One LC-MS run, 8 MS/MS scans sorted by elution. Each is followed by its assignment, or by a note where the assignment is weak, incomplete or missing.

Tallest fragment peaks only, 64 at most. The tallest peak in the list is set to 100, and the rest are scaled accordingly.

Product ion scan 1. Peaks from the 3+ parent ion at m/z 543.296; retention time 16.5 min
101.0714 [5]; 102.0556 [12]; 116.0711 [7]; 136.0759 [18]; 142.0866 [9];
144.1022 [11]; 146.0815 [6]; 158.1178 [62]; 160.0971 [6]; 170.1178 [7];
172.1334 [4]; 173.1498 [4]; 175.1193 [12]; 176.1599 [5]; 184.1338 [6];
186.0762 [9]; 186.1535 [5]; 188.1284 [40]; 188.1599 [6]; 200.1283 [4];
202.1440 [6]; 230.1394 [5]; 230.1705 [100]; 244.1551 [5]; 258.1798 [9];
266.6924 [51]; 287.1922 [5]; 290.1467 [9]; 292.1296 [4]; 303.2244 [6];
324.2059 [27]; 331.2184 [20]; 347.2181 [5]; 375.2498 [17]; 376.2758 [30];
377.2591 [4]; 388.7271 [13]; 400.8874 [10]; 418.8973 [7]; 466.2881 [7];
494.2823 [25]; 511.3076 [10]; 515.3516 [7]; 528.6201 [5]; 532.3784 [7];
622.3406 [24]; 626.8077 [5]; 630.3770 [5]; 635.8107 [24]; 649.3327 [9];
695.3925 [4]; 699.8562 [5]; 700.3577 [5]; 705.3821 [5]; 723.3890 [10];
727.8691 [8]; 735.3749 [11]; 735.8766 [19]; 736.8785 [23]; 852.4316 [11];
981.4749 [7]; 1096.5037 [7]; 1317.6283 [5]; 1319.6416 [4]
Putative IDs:
- (tmt)-TYQTEEDRK(tmt) (confidence 99%)
Ion assignments:
y1	376.2758
y2	532.3784
y2++	266.6924
y3++	324.2059
y4++	388.7271
y8++	649.3327
b1	331.2184
b2	494.2823
b3	622.3406
b4	723.3890
b5	852.4316
b6	981.4749
b7	1096.5037
b8++	626.8077
y2-NH3	515.3516
y2-NH3++	258.1798
y3-NH3	630.3770
b4-H2O	705.3821
a1	303.2244
a2	466.2881
a4	695.3925
Imm-Q	101.0714
Imm-E	102.0556
Imm-Y	136.0759
tag ion	230.1705

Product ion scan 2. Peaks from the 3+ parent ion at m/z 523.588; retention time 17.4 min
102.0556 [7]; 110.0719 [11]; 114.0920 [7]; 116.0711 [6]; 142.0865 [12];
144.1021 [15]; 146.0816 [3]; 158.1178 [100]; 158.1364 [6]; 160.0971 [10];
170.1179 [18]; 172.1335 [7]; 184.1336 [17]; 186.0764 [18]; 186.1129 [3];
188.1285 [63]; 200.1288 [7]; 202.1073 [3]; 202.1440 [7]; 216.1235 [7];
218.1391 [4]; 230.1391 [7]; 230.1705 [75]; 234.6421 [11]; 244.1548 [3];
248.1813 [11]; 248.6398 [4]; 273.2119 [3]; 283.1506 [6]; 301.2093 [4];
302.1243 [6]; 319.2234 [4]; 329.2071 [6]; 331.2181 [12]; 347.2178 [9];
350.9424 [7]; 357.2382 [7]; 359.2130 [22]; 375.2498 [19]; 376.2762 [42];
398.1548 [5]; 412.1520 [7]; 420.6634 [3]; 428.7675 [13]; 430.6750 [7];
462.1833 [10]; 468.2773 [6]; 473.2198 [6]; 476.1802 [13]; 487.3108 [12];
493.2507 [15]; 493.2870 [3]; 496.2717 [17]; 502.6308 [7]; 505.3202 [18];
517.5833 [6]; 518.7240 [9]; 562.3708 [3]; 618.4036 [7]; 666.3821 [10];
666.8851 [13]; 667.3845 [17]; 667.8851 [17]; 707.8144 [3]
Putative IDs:
- (tmt)-EHC(cam)EQLEK(tmt) with a calcium ion in place of two protons (+37.947 Da) (unlocalised) (confidence 90%)
Protein's organism: Mus musculus
Ion assignments:
y1	376.2762
y2	505.3202
y3	618.4036
b1	359.2130
b2	496.2717
b2++	248.6398
b4++	412.1520
b5++	476.1802
y2-H2O	487.3108
y2-H2O++	244.1548
a1	331.2181
a2	468.2773
parent-H2O+++	517.5833
Imm-E	102.0556
Imm-H	110.0719
tag ion	230.1705

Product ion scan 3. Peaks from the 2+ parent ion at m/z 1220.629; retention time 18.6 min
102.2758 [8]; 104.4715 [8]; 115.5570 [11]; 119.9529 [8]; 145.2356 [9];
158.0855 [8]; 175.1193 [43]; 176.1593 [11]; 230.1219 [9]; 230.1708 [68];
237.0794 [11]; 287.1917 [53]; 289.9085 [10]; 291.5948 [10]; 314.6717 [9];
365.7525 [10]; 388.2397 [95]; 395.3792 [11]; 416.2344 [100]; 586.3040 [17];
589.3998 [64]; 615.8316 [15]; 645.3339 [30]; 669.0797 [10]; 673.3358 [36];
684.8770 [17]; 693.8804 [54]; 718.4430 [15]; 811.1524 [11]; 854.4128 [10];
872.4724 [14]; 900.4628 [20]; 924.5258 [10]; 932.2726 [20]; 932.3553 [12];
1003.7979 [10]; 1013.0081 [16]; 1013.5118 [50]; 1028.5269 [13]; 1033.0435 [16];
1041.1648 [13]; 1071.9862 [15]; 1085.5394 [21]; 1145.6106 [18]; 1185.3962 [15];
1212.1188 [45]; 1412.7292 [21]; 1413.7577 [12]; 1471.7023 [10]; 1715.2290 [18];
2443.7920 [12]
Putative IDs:
- (tmt)-GEP(ox)GSVGAQGPP(ox)GPSGEEGK(tmt)R (confidence 70%)
- none of these (confidence 30%)
Ion assignments:
y1	175.1193
y3	589.3998
y4	718.4430
y9	1145.6106
y12	1412.7292
y19++	1013.0081
b1	287.1917
b2	416.2344
b4	586.3040
b5	673.3358
b8	900.4628
b9	1028.5269
b10	1085.5394
a2	388.2397
a8	872.4724
parent-NH3++	1212.1188
tag ion	230.1708

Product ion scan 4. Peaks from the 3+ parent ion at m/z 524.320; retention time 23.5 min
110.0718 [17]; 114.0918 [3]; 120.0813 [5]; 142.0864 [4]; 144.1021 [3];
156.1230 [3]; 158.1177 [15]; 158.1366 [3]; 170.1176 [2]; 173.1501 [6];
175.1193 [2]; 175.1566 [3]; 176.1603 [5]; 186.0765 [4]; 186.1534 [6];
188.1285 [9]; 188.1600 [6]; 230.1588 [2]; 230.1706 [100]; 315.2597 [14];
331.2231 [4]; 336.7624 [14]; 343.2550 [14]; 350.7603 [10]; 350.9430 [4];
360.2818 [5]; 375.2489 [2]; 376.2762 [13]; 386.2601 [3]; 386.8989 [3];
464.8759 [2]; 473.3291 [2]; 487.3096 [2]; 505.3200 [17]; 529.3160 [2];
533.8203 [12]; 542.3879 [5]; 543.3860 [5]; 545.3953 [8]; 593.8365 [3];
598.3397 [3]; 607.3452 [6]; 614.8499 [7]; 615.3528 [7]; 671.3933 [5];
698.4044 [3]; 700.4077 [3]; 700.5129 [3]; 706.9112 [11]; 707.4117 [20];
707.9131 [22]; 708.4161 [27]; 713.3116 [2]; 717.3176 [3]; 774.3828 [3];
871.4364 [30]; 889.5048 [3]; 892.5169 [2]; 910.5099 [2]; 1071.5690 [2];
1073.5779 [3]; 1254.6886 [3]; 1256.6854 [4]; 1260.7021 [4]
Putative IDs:
- (tmt)-IK(tmt)PGD(-h2o)DEK(tmt) (confidence 45%)
- (tmt)-IK(tmt)PGDD(-h2o)EK(tmt) (confidence 40%)
Protein's organism: Mus musculus
Ion assignments (first sequence):
y1	376.2762
y2	505.3200
y5	774.3828
y6	871.4364
y7++	614.8499
b1	343.2550
b2	700.5129
b2++	350.7603
b6++	533.8203
b7++	598.3397
y2-H2O	487.3096
a1	315.2597
tag ion	230.1706
y7++ isotope	615.3528

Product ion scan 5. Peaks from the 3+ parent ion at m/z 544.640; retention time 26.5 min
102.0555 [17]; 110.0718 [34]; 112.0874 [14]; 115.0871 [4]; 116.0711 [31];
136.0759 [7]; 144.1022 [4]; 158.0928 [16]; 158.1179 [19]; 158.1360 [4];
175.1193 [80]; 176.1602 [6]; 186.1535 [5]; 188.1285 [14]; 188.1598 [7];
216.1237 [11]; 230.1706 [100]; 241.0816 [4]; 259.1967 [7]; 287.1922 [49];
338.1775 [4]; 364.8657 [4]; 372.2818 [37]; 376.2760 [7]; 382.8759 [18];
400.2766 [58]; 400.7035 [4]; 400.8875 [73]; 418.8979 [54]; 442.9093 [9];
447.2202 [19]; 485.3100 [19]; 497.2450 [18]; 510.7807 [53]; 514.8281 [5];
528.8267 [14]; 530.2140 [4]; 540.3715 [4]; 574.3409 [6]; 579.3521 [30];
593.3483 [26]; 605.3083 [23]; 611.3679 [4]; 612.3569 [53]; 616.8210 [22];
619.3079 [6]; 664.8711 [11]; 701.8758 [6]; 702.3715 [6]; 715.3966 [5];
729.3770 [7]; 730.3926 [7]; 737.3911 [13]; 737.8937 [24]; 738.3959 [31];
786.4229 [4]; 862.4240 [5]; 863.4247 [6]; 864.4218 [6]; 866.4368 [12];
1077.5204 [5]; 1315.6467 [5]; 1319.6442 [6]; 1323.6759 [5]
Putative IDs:
- (tmt)-GLPDK(tmt)SEE(me)ER (confidence 65%)
- (tmt)-GLPDK(tmt)SEEE(me)R (confidence 20%)
Protein's organism: Mus musculus
Ion assignments (first sequence):
y1	175.1193
y3	447.2202
y6++	510.7807
y8++	616.8210
b1	287.1922
b2	400.2766
b4	612.3569
b5++	485.3100
b6++	528.8267
b7++	593.3483
b8++	664.8711
y1-NH3	158.0928
a1	259.1967
a2	372.2818
internal K(tmt)SE	574.3409
internal PDK(tmt)SE	786.4229
Imm-E	102.0555
Imm-R-NH3	112.0874
tag ion	230.1706

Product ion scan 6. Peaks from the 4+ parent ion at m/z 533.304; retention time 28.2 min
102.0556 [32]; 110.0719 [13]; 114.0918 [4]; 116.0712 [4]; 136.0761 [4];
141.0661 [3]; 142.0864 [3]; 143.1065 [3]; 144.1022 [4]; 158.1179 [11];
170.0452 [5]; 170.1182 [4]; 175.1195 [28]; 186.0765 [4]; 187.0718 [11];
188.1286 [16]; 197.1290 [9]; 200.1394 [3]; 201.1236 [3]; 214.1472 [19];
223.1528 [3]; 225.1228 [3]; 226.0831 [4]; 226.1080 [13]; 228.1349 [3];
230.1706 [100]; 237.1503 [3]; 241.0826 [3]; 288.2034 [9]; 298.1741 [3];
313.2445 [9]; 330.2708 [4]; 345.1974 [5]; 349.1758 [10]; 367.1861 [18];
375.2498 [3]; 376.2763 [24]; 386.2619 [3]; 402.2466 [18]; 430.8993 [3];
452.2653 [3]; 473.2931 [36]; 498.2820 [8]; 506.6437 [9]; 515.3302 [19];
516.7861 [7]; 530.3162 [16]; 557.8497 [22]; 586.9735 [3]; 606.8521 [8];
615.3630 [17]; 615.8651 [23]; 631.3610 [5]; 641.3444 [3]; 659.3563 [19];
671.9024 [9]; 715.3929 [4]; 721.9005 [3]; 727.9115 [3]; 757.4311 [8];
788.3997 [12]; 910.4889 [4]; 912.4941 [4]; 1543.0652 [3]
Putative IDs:
- K(tmt)DGEEIDK(tmt)NQINIR (confidence 99%)
Protein's organism: Mus musculus
Ion assignments:
y1	175.1195
y2	288.2034
y3	402.2466
y4	515.3302
y6	757.4311
y7++	557.8497
y8++	615.3630
y9++	671.9024
b2	473.2931
b2++	237.1503
b3	530.3162
b4	659.3563
b5	788.3997
y8-NH3++	606.8521
y10-NH3++	727.9115
b4-H2O	641.3444
a1	330.2708
a4	631.3610
internal DK(tmt)NQ	715.3929
Imm-E	102.0556
tag ion	230.1706
y8++ isotope	615.8651

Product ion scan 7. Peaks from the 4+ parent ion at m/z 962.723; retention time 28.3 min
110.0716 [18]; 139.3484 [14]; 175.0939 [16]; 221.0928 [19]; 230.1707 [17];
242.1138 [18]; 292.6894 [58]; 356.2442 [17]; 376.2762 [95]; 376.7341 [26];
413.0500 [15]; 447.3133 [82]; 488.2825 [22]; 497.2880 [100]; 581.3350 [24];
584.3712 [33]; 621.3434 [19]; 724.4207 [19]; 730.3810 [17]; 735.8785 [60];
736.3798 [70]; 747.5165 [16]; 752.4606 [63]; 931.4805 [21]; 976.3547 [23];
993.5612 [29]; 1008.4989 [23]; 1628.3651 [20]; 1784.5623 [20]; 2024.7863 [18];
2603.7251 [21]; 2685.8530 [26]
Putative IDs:
- (tmt)-NRPETSLNQSNVTTEDM(ox)YTN(deam)GSPAPGSPAHAK(tmt) via the M+1 peak (confidence 85%)
- none of these (confidence 15%)
Protein's organism: Mus musculus
Ion assignments:
y1	376.2762
y2	447.3133
y3	584.3712
y3++	292.6894
y5	752.4606
y5++	376.7341
y8	993.5612
y8++	497.2880
y10++	581.3350
b11++	735.8785
b16++	1008.4989
y8-H2O++	488.2825
internal GSP	242.1138
Imm-H	110.0716
tag ion	230.1707
b11++ isotope	736.3798

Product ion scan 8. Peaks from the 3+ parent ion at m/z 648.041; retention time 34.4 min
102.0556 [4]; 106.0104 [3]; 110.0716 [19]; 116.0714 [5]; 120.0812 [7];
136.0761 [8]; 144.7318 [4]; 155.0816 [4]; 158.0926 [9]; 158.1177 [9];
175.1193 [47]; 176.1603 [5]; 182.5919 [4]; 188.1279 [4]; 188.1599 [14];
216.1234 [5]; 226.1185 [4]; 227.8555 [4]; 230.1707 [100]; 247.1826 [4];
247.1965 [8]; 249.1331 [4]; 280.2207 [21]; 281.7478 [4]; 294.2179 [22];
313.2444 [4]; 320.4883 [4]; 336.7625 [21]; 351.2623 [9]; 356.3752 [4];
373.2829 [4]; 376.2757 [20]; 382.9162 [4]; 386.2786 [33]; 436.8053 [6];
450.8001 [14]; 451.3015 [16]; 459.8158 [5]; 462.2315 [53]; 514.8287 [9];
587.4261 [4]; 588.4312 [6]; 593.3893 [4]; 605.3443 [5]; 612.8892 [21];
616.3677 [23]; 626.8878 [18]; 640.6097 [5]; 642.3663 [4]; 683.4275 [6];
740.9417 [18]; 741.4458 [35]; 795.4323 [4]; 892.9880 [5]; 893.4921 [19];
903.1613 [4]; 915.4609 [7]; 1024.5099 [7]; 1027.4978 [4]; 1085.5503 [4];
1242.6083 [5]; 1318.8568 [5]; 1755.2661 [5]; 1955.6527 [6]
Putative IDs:
- (tmt)-K(tmt)IAEQE(-h2o)LLDASER (confidence 80%)
- (tmt)-K(tmt)IAEQELLD(-h2o)ASER (confidence 10%)
Ion assignments (first sequence):
y1	175.1193
y4	462.2315
y11	1242.6083
b1	587.4261
b1++	294.2179
b3++	386.2786
b4++	450.8001
b5++	514.8287
b7++	626.8878
b8++	683.4275
b9++	740.9417
y1-NH3	158.0926
y9-H2O	1024.5099
parent-NH3+++	642.3663
Imm-E	102.0556
tag ion	230.1707
b4++ isotope	451.3015

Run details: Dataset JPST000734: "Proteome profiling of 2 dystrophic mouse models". Organism of origin: Mus musculus. Sample details: strain: C57BL/6 background; material: tibialis anterior muscle; health: mixed: healthy and Duchenne muscular dystrophy models; time: 80 weeks of age; multiplexed genotypes: wild type, mdx, mdx52 (3 mice each); fraction: IEF fraction 64. Enzyme used for proteolysis: trypsin. MS/MS on Q Exactive, fragmentation by HCD.